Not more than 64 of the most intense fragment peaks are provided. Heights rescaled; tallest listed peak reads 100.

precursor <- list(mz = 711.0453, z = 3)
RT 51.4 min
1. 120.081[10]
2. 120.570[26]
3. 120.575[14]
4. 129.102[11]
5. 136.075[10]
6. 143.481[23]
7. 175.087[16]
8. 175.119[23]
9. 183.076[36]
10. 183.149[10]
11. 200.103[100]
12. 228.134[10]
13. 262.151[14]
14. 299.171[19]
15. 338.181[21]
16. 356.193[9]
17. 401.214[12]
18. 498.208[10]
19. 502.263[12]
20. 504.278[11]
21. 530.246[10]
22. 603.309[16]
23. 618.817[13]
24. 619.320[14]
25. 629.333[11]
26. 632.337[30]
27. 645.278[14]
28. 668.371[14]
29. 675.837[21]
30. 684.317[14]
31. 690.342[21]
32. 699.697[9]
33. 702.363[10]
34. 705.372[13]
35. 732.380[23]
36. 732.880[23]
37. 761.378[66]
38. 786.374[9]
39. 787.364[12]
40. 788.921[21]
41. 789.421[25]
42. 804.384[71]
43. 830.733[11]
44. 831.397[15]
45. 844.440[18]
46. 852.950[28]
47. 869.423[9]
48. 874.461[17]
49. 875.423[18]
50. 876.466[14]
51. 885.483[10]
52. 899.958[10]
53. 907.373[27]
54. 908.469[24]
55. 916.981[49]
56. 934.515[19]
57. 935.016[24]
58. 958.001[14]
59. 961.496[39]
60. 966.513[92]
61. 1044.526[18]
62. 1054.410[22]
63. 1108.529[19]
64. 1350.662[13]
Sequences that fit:
1. AQVQQLINKM[Oxidation]SIEQELSR | confident, 99%
Backbone bonds with an ion: 15 of 17; Species: Caenorhabditis elegans; Precursor neutral mass: 2130.114 Da; Order not fixed by the main ion series: A1-Q2, E15-L16
Matched peaks: 175.119 [y1]; 183.076 [b2-NH3]; 200.103 [b2]; 228.134 [internal-QV]; 262.151 [y2]; 299.171 [b3]; 356.193 [internal-QVQ]; 504.278 [y4]; 618.817 [y10^2]; 619.320 [y10^2 isotope]; 629.333 [b11^2]; 632.337 [y5]; 668.371 [b6]; 675.837 [y11^2]; 705.372 [prec-NH3^3]; 732.380 [y12^2]; 732.880 [y12^2 isotope]; 761.378 [y6]; 788.921 [y13^2]; 789.421 [y13^2 isotope]; 844.440 [y14-NH3^2]; 852.950 [y14^2]; 874.461 [y7]; 908.469 [y15-NH3^2]; 916.981 [y15^2]; 934.515 [y16-CH4SO^2]; 935.016 [y16-CH4SO^2 isotope]; 958.001 [y16-NH3^2]; 961.496 [y8]; 966.513 [y16^2]; 1044.526 [y9-CH4SO]; 1108.529 [y9]; 1350.662 [y11]

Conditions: The biological source of the sample is Caenorhabditis elegans. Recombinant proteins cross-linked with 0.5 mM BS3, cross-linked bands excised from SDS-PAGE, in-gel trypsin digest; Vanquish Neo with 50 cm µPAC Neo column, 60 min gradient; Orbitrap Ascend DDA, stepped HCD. Digested with trypsin. Tandem mass spectra were obtained on Orbitrap Ascend.